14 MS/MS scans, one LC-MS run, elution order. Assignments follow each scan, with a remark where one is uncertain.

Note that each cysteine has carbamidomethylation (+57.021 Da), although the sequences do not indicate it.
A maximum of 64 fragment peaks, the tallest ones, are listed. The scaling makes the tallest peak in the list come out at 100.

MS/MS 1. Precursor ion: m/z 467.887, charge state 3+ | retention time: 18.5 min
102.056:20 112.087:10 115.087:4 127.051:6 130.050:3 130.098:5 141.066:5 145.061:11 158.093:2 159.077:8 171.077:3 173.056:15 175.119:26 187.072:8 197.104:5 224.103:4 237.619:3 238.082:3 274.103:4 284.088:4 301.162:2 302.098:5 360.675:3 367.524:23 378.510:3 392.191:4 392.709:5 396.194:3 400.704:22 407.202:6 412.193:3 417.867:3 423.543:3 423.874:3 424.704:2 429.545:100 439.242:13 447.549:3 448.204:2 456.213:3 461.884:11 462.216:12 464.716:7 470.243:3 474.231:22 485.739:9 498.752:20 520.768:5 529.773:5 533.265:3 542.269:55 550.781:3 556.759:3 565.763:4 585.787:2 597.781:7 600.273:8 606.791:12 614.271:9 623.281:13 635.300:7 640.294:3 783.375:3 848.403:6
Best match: DGESGRP(+15.99)GRP(+15.99)GER (confidence 40%)
Annotation: 175.119 [y1] | 474.231 [y4] | 237.619 [y4^2] | 400.704 [y7^2] | 550.781 [y10^2] | 367.524 [y10^3] | 429.545 [y12^3] | 173.056 [b2] | 302.098 [b3] | 464.716 [b9^2] | 614.271 [b12^2] | 158.093 [y1-NH3] | 783.375 [y7-NH3] | 392.191 [y7-NH3^2] | 470.243 [y8-NH3^2] | 498.752 [y9-NH3^2] | 542.269 [y10-NH3^2] | 606.791 [y11-NH3^2] | 635.300 [y12-NH3^2] | 284.088 [b3-H2O] | 145.061 [a2] | 274.103 [a3] | 461.884 [prec-H2O^3] | 462.216 [prec-NH3^3] | 159.077 [int GE-CO] | 171.077 [int P(+15.99)G] | 187.072 [int GE] | 301.162 [int SGR] | 102.056 [imm E] | 112.087 [imm R-NH3]

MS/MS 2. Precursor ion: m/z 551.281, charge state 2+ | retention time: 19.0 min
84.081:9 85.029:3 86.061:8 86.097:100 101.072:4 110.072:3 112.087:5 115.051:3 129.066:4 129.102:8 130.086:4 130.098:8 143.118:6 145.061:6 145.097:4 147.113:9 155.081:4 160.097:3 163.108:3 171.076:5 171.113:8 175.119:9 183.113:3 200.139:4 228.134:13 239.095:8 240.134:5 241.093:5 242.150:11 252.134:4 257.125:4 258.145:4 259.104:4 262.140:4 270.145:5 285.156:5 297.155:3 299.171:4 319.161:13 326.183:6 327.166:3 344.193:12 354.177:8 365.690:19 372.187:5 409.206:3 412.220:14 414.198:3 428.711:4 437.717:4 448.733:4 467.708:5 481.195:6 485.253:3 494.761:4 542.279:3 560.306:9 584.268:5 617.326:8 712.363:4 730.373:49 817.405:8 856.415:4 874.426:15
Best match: GGLGSP(+15.99)GP(+15.99)KGDK (confidence 75%)
Annotation: 147.113 [y1] | 262.140 [y2] | 319.161 [y3] | 560.306 [y5] | 617.326 [y6] | 730.373 [y7] | 365.690 [y7^2] | 817.405 [y8] | 409.206 [y8^2] | 874.426 [y9] | 437.717 [y9^2] | 115.051 [b2] | 228.134 [b3] | 285.156 [b4] | 372.187 [b5] | 129.102 [y1-H2O] | 130.086 [y1-NH3] | 712.363 [y7-H2O] | 856.415 [y9-H2O] | 428.711 [y9-H2O^2] | 485.253 [y10-H2O^2] | 354.177 [b5-H2O] | 200.139 [a3] | 344.193 [a5] | 542.279 [prec-H2O^2] | 143.118 [int GL-CO] | 145.061 [int GS] | 171.076 [int P(+15.99)G] | 171.113 [int GL] | 240.134 [int LGS-H2O] | 242.150 [int P(+15.99)K] | 258.145 [int LGS] | 299.171 [int GP(+15.99)K] | 412.220 [int P(+15.99)GP(+15.99)K] | 414.198 [int P(+15.99)KGD] | 584.268 [int P(+15.99)GP(+15.99)KGD] | 84.081 [imm K-NH3] | 86.097 [imm L/I]

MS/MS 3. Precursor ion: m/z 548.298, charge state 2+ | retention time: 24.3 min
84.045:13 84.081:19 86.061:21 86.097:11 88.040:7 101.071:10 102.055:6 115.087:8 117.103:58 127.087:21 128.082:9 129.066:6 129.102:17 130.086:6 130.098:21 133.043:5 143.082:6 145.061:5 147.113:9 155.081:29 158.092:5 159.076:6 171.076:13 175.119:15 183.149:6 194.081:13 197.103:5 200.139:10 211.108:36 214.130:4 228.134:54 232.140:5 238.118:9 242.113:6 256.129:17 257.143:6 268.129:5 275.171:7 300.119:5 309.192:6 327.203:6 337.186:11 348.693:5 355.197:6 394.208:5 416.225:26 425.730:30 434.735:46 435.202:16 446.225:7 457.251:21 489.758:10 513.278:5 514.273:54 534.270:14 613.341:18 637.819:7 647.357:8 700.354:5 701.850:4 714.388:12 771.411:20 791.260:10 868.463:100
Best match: VQPGTVGPQGR (confidence 99%)
Mods: none; Elemental formula: C46H78N16O15; Protein match: Collagen alpha-2(IV) chain (COL4A2, P08572); Species: Homo sapiens; Residues whose order the peaks leave open: V1-Q2, P8-Q9
Annotation: 175.119 [y1] | 232.140 [y2] | 457.251 [y4] | 514.273 [y5] | 613.341 [y6] | 714.388 [y7] | 771.411 [y8] | 868.463 [y9] | 434.735 [y9^2] | 228.134 [b2] | 158.092 [y1-NH3] | 214.130 [y2-H2O] | 348.693 [y7-H2O^2] | 425.730 [y9-H2O^2] | 489.758 [y10-H2O^2] | 211.108 [b2-NH3] | 200.139 [a2] | 127.087 [int PG-CO] | 155.081 [int PG] | 159.076 [int GT] | 238.118 [int PGT-H2O] | 256.129 [int PGT] | 355.197 [int PGTV] | 84.045 [imm Q-NH3] | 101.071 [imm Q]

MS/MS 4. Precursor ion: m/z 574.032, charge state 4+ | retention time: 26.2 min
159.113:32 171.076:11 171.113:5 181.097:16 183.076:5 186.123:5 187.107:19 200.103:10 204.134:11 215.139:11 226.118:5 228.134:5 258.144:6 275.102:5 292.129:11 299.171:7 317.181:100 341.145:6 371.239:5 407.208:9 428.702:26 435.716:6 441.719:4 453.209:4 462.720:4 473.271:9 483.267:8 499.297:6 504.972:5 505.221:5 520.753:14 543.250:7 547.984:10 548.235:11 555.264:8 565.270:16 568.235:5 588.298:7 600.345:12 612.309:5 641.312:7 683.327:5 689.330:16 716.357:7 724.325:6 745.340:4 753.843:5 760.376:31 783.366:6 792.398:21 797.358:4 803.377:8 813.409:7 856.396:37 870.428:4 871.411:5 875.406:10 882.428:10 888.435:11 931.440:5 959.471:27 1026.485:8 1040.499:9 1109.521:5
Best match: GGLGSP(+15.99)GPKGDKGEP(+15.99)GGPGADGVP(+15.99)GK (confidence 35%)
Annotation: 204.134 [y2] | 317.181 [y3] | 473.271 [y5] | 588.298 [y6] | 716.357 [y8] | 813.409 [y9] | 407.208 [y9^2] | 870.428 [y10] | 435.716 [y10^2] | 1040.499 [y12] | 520.753 [y12^2] | 641.312 [y21^3] | 689.330 [y23^3] | 228.134 [b3] | 186.123 [y2-H2O] | 187.107 [y2-NH3] | 299.171 [y3-H2O] | 226.118 [int PGA] | 258.144 [int LGS] | 341.145 [int PGAD] | 453.209 [int P(+15.99)GGPGA]

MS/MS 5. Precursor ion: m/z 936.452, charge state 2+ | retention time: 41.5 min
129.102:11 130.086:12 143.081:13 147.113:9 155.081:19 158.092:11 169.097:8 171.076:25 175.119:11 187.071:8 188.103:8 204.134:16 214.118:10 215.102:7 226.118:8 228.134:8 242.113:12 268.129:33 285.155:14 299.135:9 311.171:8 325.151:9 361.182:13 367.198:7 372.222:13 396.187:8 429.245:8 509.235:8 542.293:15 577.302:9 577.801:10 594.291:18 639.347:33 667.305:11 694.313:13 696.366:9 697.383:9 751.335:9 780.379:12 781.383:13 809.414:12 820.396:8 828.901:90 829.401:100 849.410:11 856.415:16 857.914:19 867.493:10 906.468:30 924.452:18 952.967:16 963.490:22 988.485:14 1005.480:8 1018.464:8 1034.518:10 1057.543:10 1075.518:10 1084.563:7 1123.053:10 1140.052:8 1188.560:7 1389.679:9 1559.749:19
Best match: VGPP(+15.99)GSNGNP(+15.99)GPP(+15.99)GPPGPSGK (confidence 30%); or VGP(+15.99)P(+15.99)GSNGNPGPP(+15.99)GPPGPSGK (confidence 10%)
The peaks do not settle the modification site.
Annotation, assuming the first: 147.113 [y1] | 204.134 [y2] | 542.293 [y6] | 639.347 [y7] | 696.366 [y8] | 809.414 [y9] | 906.468 [y10] | 963.490 [y11] | 367.198 [b4] | 130.086 [y1-NH3] | 129.102 [a2]

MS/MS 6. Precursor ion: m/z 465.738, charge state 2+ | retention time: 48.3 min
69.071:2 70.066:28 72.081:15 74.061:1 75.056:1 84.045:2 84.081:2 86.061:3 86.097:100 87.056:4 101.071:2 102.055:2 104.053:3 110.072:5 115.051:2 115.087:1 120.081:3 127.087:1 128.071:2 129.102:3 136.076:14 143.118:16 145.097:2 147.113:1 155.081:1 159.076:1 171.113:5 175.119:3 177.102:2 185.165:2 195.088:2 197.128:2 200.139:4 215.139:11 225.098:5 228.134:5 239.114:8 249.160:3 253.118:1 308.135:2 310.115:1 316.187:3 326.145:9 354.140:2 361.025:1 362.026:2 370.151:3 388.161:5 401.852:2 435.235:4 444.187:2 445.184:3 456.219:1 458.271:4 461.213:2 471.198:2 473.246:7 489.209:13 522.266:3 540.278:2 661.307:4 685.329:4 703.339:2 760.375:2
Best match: GGIYSHTPV (confidence 60%)
Annotation: 215.139 [y2] | 316.187 [y3] | 540.278 [y5] | 703.339 [y6] | 115.051 [b2] | 228.134 [b3] | 197.128 [y2-H2O] | 435.235 [y4-H2O] | 522.266 [y5-H2O] | 685.329 [y6-H2O] | 87.056 [a2] | 200.139 [a3] | 143.118 [int GI-CO] | 171.113 [int GI] | 225.098 [int SH] | 239.114 [int HT] | 308.135 [int SHT-H2O] | 326.145 [int SHT] | 370.151 [int YSH-H2O] | 388.161 [int YSH] | 489.209 [int YSHT] | 70.066 [imm P] | 72.081 [imm V] | 74.061 [imm T] | 86.097 [imm L/I] | 110.072 [imm H] | 136.076 [imm Y]

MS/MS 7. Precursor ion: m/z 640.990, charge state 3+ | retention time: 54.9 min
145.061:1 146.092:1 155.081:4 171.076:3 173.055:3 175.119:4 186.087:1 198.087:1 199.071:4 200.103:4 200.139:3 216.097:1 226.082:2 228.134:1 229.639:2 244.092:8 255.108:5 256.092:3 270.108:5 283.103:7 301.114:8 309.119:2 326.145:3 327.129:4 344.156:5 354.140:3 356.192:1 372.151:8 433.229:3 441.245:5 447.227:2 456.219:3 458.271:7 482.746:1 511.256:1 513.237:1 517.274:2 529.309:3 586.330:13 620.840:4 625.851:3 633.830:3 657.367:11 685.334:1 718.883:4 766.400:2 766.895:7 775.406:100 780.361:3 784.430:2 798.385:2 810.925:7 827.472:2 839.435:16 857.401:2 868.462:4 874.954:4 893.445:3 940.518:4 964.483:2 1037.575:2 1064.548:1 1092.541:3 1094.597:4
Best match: GDAGAP(+15.99)GERGPP(+15.99)GLAGAP(+15.99)GLR (confidence 75%)
Annotation: 175.119 [y1] | 458.271 [y4] | 229.639 [y4^2] | 529.309 [y5] | 586.330 [y6] | 657.367 [y7] | 827.472 [y9] | 940.518 [y10] | 1037.575 [y11] | 1094.597 [y12] | 625.851 [y13^2] | 718.883 [y15^2] | 775.406 [y16^2] | 810.925 [y17^2] | 839.435 [y18^2] | 874.954 [y19^2] | 173.055 [b2] | 244.092 [b3] | 301.114 [b4] | 372.151 [b5] | 441.245 [y4-NH3] | 766.400 [y16-H2O^2] | 766.895 [y16-NH3^2] | 226.082 [b3-H2O] | 283.103 [b4-H2O] | 354.140 [b5-H2O] | 780.361 [b18-NH3^2] | 145.061 [a2] | 216.097 [a3] | 344.156 [a5] | 155.081 [int GP] | 171.076 [int P(+15.99)G] | 200.103 [int AGA] | 456.219 [int P(+15.99)GER] | 513.237 [int P(+15.99)GERG]

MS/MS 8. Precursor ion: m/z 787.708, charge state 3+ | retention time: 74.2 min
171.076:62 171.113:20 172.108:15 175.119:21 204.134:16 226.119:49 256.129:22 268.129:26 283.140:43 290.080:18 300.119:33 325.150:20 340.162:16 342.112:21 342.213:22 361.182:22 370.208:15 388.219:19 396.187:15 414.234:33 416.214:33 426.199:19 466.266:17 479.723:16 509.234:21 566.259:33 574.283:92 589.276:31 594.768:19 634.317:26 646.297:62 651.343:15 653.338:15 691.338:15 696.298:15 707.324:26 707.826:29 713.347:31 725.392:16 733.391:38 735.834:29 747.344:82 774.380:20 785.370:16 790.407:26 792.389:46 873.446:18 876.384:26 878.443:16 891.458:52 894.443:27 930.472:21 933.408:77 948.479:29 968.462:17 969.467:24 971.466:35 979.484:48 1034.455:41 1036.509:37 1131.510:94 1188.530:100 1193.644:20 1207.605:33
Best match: TGPP(+15.99)GPP(+15.99)GVVGPQGPTGETGPMGER (confidence 65%)
Annotation: 175.119 [y1] | 361.182 [y3] | 589.276 [y5] | 646.297 [y6] | 747.344 [y7] | 876.384 [y8] | 933.408 [y9] | 1034.455 [y10] | 1131.510 [y11] | 566.259 [y11^2] | 1188.530 [y12] | 594.768 [y12^2] | 707.324 [y14^2] | 735.834 [y15^2] | 785.370 [y16^2] | 968.462 [y20^2] | 256.129 [b3] | 426.199 [b5] | 792.389 [b9] | 891.458 [b10] | 948.479 [b11] | 774.380 [b9-H2O] | 873.446 [b10-H2O] | 930.472 [b11-H2O] | 171.076 [int P(+15.99)G] | 226.119 [int PQ] | 268.129 [int GPP(+15.99)] | 283.140 [int GPQ] | 325.150 [int GPP(+15.99)G] | 340.162 [int GPQG] | 466.266 [int PP(+15.99)GVV] | 707.826 [y14^2+i]

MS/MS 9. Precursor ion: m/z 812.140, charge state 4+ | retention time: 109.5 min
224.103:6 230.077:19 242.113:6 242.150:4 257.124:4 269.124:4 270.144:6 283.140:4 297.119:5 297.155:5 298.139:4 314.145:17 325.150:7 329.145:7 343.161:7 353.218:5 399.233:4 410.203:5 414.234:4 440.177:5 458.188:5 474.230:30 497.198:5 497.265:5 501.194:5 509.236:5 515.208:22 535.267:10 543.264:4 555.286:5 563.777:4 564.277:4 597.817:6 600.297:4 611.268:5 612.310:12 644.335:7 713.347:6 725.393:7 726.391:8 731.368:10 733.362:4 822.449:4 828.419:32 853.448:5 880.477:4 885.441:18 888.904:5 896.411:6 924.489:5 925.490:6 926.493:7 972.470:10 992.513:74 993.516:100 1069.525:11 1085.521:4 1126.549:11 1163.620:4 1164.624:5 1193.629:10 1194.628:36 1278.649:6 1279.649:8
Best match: GPSGP(+15.99)P(+15.99)GP(+15.99)DGNKGEP(+15.99)GVVGAVGTAGPSGPSGLP(+15.99)GER (confidence 20%); or GP(+15.99)SGP(+15.99)P(+15.99)GPDGNKGEP(+15.99)GVVGAVGTAGPSGPSGLP(+15.99)GER (confidence 10%); or GP(+15.99)SGPP(+15.99)GP(+15.99)DGNKGEP(+15.99)GVVGAVGTAGPSGPSGLP(+15.99)GER (confidence 10%)
The peaks do not settle the modification site.
Annotation, assuming the first: 474.230 [y4] | 644.335 [y6] | 731.368 [y7] | 828.419 [y8] | 885.441 [y9] | 972.470 [y10] | 1069.525 [y11] | 535.267 [y11^2] | 1126.549 [y12] | 563.777 [y12^2] | 242.113 [b3] | 896.411 [b20^2] | 224.103 [b3-H2O] | 270.144 [int P(+15.99)GV] | 329.145 [int SGPS] | 564.277 [y12^2+i]

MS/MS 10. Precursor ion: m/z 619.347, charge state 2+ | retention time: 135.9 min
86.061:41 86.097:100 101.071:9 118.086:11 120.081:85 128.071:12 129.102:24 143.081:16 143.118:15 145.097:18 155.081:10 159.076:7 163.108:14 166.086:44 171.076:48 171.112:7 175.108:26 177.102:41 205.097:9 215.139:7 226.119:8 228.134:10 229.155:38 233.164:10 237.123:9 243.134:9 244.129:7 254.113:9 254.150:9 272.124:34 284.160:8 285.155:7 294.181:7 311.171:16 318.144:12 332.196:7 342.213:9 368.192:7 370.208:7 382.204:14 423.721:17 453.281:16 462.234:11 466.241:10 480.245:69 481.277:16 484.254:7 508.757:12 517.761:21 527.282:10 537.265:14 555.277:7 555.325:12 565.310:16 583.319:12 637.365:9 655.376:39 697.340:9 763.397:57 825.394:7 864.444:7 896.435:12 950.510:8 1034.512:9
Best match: AGAGLGGVPGVGGLGV (confidence 90%)
Mods: none; Elemental formula: C54H92N16O17; Protein match: Elastin (ELN, P15502); Species: Homo sapiens; Residues whose order the peaks leave open: A1-L5, P9-G13
Annotation: 118.086 [y1] | 175.108 [y2] | 655.376 [y8] | 370.208 [b5] | 484.254 [b7] | 583.319 [b8] | 950.510 [b13] | 466.241 [b7-H2O] | 565.310 [b8-H2O] | 101.071 [a2] | 342.213 [a5] | 555.325 [a8] | 228.134 [int GLG] | 254.150 [int GVP] | 285.155 [int GLGG] | 311.171 [int GGVP] | 368.192 [int PGVGG] | 481.277 [int PGVGGL] | 86.097 [imm L/I]

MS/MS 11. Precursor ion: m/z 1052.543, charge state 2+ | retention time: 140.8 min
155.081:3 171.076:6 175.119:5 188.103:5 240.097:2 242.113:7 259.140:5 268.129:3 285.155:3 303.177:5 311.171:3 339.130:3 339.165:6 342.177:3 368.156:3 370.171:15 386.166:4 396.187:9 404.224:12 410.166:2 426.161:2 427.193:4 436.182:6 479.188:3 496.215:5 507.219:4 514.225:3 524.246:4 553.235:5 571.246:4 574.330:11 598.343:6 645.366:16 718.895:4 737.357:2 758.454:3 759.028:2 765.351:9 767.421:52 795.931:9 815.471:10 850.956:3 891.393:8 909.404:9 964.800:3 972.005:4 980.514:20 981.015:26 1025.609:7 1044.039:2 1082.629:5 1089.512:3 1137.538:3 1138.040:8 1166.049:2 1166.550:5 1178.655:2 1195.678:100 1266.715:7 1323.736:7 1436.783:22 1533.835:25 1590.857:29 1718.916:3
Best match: GSP(+15.99)GAQGPP(+15.99)GAP(+15.99)GPLGIAGITGAR (confidence 70%)
Annotation: 175.119 [y1] | 303.177 [y3] | 404.224 [y4] | 574.330 [y6] | 645.366 [y7] | 758.454 [y8] | 815.471 [y9] | 1025.609 [y11] | 1082.629 [y12] | 1195.678 [y13] | 598.343 [y13^2] | 1266.715 [y14] | 1323.736 [y15] | 1436.783 [y16] | 718.895 [y16^2] | 1533.835 [y17] | 767.421 [y17^2] | 1590.857 [y18] | 795.931 [y18^2] | 1718.916 [y19] | 980.514 [y22^2] | 386.166 [b5] | 514.225 [b6] | 571.246 [b7] | 909.404 [b11] | 1178.655 [y13-NH3] | 850.956 [y19-H2O^2] | 972.005 [y22-NH3^2] | 240.097 [b3-H2O] | 368.156 [b5-H2O] | 496.215 [b6-H2O] | 553.235 [b7-H2O] | 891.393 [b11-H2O] | 155.081 [int GP] | 171.076 [int P(+15.99)G] | 242.113 [int P(+15.99)GA] | 268.129 [int GPP(+15.99)] | 339.165 [int PP(+15.99)GA] | 370.171 [int P(+15.99)GAQ] | 396.187 [int QGPP(+15.99)] | 427.193 [int P(+15.99)GAQG] | 524.246 [int P(+15.99)GAQGP] | 981.015 [y22^2+i]

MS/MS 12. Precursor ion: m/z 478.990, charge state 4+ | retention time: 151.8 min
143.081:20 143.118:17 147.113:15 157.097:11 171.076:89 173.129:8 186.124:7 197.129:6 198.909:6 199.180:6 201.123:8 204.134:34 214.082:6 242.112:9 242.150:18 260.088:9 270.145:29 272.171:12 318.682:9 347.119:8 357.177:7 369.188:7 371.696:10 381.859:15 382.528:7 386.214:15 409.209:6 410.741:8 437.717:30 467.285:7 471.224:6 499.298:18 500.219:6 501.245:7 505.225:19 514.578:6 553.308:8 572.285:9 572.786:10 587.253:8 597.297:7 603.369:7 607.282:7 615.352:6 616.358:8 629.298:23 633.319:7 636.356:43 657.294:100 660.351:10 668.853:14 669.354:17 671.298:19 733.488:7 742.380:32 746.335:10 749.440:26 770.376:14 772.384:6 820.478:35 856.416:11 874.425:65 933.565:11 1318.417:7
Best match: GERGEAGIP(+15.99)GVP(+15.99)GAKGEDGK (confidence 40%)
Annotation: 147.113 [y1] | 204.134 [y2] | 505.225 [y5] | 633.319 [y6] | 874.425 [y9] | 437.717 [y9^2] | 572.285 [y12^2] | 381.859 [y12^3] | 657.294 [b7] | 770.376 [b8] | 186.124 [y2-H2O] | 856.416 [y9-H2O] | 629.298 [a7] | 742.380 [a8] | 242.112 [int P(+15.99)GA] | 242.150 [int AGI] | 270.145 [int P(+15.99)GV] | 572.786 [y12^2+i]

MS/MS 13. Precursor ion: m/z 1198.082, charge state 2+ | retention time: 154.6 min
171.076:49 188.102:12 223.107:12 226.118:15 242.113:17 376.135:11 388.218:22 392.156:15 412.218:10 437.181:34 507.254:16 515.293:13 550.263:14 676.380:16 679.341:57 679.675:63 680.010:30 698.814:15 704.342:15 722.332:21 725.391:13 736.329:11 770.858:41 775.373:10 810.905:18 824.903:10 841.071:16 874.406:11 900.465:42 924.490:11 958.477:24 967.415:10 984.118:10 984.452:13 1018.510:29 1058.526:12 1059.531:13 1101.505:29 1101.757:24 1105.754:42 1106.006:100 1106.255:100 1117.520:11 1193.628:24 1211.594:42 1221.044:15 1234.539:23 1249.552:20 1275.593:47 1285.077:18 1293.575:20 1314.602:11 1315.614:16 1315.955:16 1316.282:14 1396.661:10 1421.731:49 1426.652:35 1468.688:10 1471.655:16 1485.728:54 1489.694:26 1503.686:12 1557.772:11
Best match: SYWLSTTAPLPMM(+15.99)PVAEDEIK (confidence 35%); or SYWLSTTAPLPM(+15.99)MPVAEDEIK (confidence 30%); or SYWLSTTAPLP(+15.99)MMPVAEDEIK (confidence 15%)
The peaks do not settle the modification site.
Protein match: Collagen alpha-2(IV) chain (COL4A2, P08572); Species: Homo sapiens
Annotation, assuming the first: 704.342 [y6] | 900.465 [y8] | 1275.593 [y11] | 1485.728 [y13] | 437.181 [b3] | 550.263 [b4] | 1211.594 [y11-CH4SO] | 1421.731 [y13-CH4SO] | 223.107 [a2]

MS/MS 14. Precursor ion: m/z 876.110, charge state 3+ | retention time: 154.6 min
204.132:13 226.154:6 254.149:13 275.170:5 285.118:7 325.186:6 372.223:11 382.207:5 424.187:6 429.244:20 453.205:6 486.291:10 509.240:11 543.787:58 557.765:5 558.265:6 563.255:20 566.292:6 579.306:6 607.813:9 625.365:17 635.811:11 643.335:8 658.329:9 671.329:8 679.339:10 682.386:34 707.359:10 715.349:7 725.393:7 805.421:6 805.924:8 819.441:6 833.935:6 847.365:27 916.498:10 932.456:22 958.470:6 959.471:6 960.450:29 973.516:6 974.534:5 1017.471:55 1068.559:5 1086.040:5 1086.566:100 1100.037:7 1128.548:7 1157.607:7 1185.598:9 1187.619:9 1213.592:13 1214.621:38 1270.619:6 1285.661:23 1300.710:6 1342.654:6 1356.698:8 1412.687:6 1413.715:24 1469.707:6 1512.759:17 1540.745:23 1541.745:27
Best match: GERGYP(+15.99)GNIGPVGAAGAP(+15.99)GPHGPVGPAGK (confidence 70%)
Annotation: 204.132 [y2] | 275.170 [y3] | 372.223 [y4] | 429.244 [y5] | 625.365 [y7] | 682.386 [y8] | 819.441 [y9] | 916.498 [y10] | 973.516 [y11] | 1086.566 [y12] | 543.787 [y12^2] | 1157.607 [y13] | 579.306 [y13^2] | 1214.621 [y14] | 607.813 [y14^2] | 1285.661 [y15] | 643.335 [y15^2] | 1356.698 [y16] | 1413.715 [y17] | 707.359 [y17^2] | 805.421 [y19^2] | 833.935 [y20^2] | 563.255 [b5] | 847.365 [b8] | 424.187 [b8^2] | 960.450 [b9] | 1017.471 [b10] | 509.240 [b10^2] | 557.765 [b11^2] | 1213.592 [b12] | 1270.619 [b13] | 635.811 [b13^2] | 671.329 [b14^2] | 1412.687 [b15] | 1469.707 [b16] | 1540.745 [b17] | 932.456 [a9] | 1185.598 [a12] | 1512.759 [a17] | 254.149 [int GPV] | 285.118 [int P(+15.99)GN] | 325.186 [int PVGA] | 382.207 [int NIGP] | 558.265 [b11^2+i] | 805.924 [y19^2+i] | 1541.745 [b17+i]

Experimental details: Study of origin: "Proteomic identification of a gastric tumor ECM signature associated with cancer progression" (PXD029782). Species sampled: Homo sapiens. The sample: material: normal distant gastric mucosa ECM (decellularized); clinical group: gastric adenocarcinoma patient. The peptides result from digestion with trypsin. Measured on Q Exactive (HCD).